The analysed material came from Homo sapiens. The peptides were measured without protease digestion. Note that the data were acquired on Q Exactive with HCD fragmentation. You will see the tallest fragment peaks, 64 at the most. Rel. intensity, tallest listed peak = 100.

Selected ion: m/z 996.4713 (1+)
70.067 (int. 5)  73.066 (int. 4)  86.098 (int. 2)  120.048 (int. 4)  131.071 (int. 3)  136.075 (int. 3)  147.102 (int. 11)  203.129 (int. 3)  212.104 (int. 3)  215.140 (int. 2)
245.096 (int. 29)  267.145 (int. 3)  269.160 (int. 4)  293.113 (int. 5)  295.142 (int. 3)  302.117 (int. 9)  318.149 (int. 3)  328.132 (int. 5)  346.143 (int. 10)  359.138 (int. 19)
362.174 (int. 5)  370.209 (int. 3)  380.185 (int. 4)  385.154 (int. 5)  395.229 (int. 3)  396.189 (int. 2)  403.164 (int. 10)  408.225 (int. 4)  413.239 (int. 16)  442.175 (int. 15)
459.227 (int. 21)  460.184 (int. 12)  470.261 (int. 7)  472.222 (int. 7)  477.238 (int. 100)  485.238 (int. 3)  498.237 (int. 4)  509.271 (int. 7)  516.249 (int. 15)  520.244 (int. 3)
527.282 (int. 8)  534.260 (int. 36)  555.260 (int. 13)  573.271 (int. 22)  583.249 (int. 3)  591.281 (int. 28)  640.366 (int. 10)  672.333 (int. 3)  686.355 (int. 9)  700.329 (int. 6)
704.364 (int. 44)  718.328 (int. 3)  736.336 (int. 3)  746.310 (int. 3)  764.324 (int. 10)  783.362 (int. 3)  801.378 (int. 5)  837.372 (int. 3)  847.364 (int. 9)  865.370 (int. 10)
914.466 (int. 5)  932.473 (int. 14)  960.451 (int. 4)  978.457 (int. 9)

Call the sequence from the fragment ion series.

In neutral form, the 1+ precursor at m/z 996.4713 has a mass of 995.464 Da.

The y series is read from the C-terminus and starts from water plus a proton (19.018):
y(n) 380.185: +361.167 = unidentified residues
y(n) 477.238: +97.053 = P
y(n) 534.260: +57.022 = G
y(n) 591.281: +57.021 = G
y(n) 704.364: +113.083 = L/I
From the last y ion up to MH+: 292.11 = a gap (could be E + Y, in either order)

We read the b series from the N-terminus, starting from a proton (1.007):
b2 293.113: +292.106 = a gap (could be E + Y, in either order)
b(n) 520.244: +227.131 = a gap (could be A + R, or L/I + N, or Q + V, in either order)
b(n) 764.324: +244.080 = a gap (could be D + E, or M(+15.99) + P, in either order)
b(n) 865.370: +101.046 = T
Beyond the last b ion, up to the whole peptide (MH+, less water): 113.09 = L/I

Joining the ladders at b 764.324 and y 380.185: 147.03 = M(+15.99)

From these steps alone: [292.106 Da]LGGPM(ox)TL. Leu and Ile weigh the same, so both are written L.

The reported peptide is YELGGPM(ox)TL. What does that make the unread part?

YE accounts for the 292.106 gap (calc. 292.106).
Total: 995.463 Da calculated, 995.464 Da from the precursor.

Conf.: 0.99
Peak annotations: 70.067 -> imm P, 86.098 -> imm L/I, 136.075 -> imm Y, 212.104 -> int(GGP), 215.140 -> y2-H2O, 245.096 -> int(PM(ox)), 293.113 -> b2, 302.117 -> int(GPM(ox)), 328.132 -> int(PM(ox)T-H2O), 346.143 -> int(PM(ox)T), 359.138 -> int(GGPM(ox)), 362.174 -> y3-H2O, 380.185 -> y3, 403.164 -> int(GPM(ox)T), 413.239 -> y4-CH4SO, 459.227 -> y4-H2O, 470.261 -> y5-CH4SO, 477.238 -> y4, 516.249 -> y5-H2O, 520.244 -> b5, 527.282 -> y6-CH4SO, 534.260 -> y5, 573.271 -> y6-H2O, 591.281 -> y6, 640.366 -> y7-CH4SO, 686.355 -> y7-H2O, 700.329 -> b7-CH4SO, 704.364 -> y7, 736.336 -> a7, 764.324 -> b7, 801.378 -> b8-CH4SO, 847.364 -> b8-H2O, 865.370 -> b8, 932.473 -> parent-CH4SO, 978.457 -> parent-H2O